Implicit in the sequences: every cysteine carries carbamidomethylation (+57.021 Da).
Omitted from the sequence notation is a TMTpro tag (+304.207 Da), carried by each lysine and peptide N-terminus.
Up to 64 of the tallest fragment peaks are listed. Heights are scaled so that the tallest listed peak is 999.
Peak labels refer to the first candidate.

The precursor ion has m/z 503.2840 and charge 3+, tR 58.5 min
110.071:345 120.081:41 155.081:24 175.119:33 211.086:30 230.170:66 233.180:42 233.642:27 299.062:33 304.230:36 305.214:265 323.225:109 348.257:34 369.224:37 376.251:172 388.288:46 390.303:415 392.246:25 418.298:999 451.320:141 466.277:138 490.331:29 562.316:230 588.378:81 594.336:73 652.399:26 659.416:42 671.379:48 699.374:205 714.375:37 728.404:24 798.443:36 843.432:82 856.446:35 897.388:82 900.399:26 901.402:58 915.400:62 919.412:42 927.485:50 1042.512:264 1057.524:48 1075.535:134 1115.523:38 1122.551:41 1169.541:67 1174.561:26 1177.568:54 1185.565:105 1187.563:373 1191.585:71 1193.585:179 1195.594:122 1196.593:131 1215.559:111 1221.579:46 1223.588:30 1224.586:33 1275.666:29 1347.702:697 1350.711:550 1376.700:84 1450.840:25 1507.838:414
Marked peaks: none made
Possible sequences: no peptide assigned

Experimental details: The sample was obtained from Rattus norvegicus. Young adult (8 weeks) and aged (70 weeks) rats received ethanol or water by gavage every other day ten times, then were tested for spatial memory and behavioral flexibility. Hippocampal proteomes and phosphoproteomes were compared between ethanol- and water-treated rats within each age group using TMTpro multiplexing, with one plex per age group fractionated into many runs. Recorded for this sample: material: hippocampus; time: aged (70 weeks old at start); tmt mix: ethanol gavage and water gavage rats; fraction: 11. For digestion, trypsin was used. Data were collected on Q Exactive HF.